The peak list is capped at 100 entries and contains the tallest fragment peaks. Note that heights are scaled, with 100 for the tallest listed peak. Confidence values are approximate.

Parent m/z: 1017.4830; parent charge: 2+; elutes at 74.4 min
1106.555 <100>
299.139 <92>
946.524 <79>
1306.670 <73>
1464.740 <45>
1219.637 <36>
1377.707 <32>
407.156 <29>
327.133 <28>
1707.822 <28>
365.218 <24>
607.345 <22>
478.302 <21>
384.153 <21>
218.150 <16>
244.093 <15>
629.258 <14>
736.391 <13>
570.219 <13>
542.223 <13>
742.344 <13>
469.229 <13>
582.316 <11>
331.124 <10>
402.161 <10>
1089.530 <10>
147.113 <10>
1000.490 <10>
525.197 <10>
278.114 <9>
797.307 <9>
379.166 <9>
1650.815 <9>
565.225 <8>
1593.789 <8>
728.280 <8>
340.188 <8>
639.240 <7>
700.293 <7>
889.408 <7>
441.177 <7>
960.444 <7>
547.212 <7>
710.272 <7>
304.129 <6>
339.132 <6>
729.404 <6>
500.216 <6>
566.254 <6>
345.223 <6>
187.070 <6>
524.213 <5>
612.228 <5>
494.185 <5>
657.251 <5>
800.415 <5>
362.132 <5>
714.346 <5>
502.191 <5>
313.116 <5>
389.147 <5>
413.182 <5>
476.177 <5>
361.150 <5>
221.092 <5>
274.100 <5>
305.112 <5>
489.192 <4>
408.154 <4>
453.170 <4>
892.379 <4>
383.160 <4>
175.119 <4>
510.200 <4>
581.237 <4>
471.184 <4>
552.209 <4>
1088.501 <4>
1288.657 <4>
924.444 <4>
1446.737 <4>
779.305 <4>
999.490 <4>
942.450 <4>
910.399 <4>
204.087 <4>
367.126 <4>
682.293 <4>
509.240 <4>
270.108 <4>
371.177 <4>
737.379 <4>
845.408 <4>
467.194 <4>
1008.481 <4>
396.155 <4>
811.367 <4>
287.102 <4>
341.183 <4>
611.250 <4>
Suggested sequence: YYGGESASIC[Carbamidomethyl]PLEELFAK, probability 0.99
Modified residues: carbamidomethylation on C10 | Formula: C92H136N20O30S | Error: +3.1 ppm | Intensity explained: 75% | Backbone bonds with an ion: 15 of 17 | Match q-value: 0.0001 | Source protein: Rab GDP dissociation inhibitor (PSYICH_LOCUS1420, A0A9P0G5Q4) | Location: 38-55 | Taxon: Psylliodes chrysocephalus | Measured neutral mass: 2032.951 Da | Order taken from the database: P11-L12
Ion assignments: {"y(1)": 147.11, "int(GE)": 187.07, "y(2)": 218.15, "int(YG)": 221.09, "int(GGE)": 244.09, "int(YGG)": 278.11, "a(2)": 299.14, "b(2)": 327.13, "int(GGES)": 331.12, "int(PLE)": 340.19, "y(3)": 365.22, "int(IC[Carbamidomethyl]P)": 371.18, "b(3)": 384.15, "int(YGGE)": 407.16, "a(4)": 413.18, "b(4)": 441.18, "int(PLEE)": 469.23, "y(4)": 478.30, "int(C[Carbamidomethyl]PLE)": 500.22, "a(5)": 542.22, "b(5)-H2O": 552.21, "b(5)": 570.22, "int(PLEEL)": 582.32, "y(5)": 607.35, "a(6)": 629.26, "b(6)-H2O": 639.24, "b(6)": 657.25, "b(7)-H2O": 710.27, "y(6)": 736.39, "b(8)-H2O": 797.31, "y(16)-H2O²⁺": 845.41, "b(9)-H2O": 910.40, "y(8)": 946.52, "parent-H2O²⁺": 1008.48, "y(9)-NH3": 1089.53, "y(9)": 1106.56, "y(10)": 1219.64, "y(11)-H2O": 1288.66, "y(11)": 1306.67, "y(12)": 1377.71, "y(13)-H2O": 1446.74, "y(13)": 1464.74, "y(14)": 1593.79, "y(15)": 1650.82, "y(16)": 1707.82}

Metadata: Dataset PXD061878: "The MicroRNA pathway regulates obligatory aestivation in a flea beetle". The sample derives from Psylliodes chrysocephalus. Recorded for this sample: material: whole body, adult females (pool of 4). The digesting enzyme was trypsin. Spectra from Q Exactive, fragmentation method HCD.